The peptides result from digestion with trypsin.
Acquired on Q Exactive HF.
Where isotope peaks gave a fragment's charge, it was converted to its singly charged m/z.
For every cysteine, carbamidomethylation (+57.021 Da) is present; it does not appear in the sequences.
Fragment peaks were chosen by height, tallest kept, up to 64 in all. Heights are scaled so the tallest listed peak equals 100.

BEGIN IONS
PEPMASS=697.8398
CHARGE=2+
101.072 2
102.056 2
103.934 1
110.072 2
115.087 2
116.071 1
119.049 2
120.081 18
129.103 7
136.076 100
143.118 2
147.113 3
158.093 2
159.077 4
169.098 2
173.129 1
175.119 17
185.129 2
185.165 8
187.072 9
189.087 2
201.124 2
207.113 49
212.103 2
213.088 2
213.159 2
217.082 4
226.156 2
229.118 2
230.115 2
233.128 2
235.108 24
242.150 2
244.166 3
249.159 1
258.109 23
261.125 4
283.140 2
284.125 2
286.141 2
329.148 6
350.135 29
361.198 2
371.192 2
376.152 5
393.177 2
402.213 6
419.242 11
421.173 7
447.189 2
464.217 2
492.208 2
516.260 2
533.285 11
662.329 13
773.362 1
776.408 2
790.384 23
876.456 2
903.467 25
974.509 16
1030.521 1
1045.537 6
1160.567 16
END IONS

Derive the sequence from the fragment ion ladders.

Precursor m/z 697.8398, charge 2+, neutral mass 1393.665 Da.

y ladder as read from the C-terminus, with water plus a proton (19.018) as the base:
y1 175.119: +156.101 = R
y3 419.242: +244.123 = a gap, perhaps F + P, or L/I + M
y4 533.285: +114.043 = N
y5 662.329: +129.044 = E
y6 790.384: +128.055 = Q
y7 903.467: +113.083 = L/I
y8 974.509: +71.042 = A
y9 1045.537: +71.028 = A
y10 1160.567: +115.030 = D
From the last y ion to the intact peptide (MH+): 234.11 = a gap, perhaps A + Y, or F + S, or H + P

b series, read from the N-terminus, starting from a proton (1.007):
b2 235.108: +234.101 = a gap, perhaps A + Y, or F + S, or H + P
b3 350.135: +115.027 = D
b4 421.173: +71.038 = A
b5 492.208: +71.035 = A

So far the sequence reads [234.101 Da]DAALQEN[244.123 Da]R, with masses in place of the unread parts. L stands for leucine or isoleucine, which have the same mass.

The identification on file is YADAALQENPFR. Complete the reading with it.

- YA: calculated 234.100, observed 234.101
- PF: calculated 244.121, observed 244.123
The peptide's calculated mass is 1393.663 Da.

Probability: 0.99
Ions assigned: 175.12 y(1) +R, 419.24 y(3) +PF, 533.29 y(4) +N, 662.33 y(5) +E, 790.38 y(6) +Q, 903.47 y(7) +L, 974.51 y(8) +A, 1045.54 y(9) +A, 1160.57 y(10) +D, 235.11 b(2) +YA, 350.14 b(3) +D, 421.17 b(4) +A, 492.21 b(5) +A, 158.09 y(1)-NH3, 402.21 y(3)-NH3, 516.26 y(4)-NH3, 773.36 y(6)-NH3, 207.11 a(2), 393.18 a(4), 464.22 a(5), 159.08 internal AD-CO, 185.13 internal AL, 187.07 internal AD, 212.10 internal NP, 230.12 internal QE-CO, 242.15 internal LQ, 258.11 internal QE, 329.15 internal ADAA, 371.19 internal LQE, 101.07 Q immonium, 102.06 E immonium, 120.08 F immonium, 136.08 Y immonium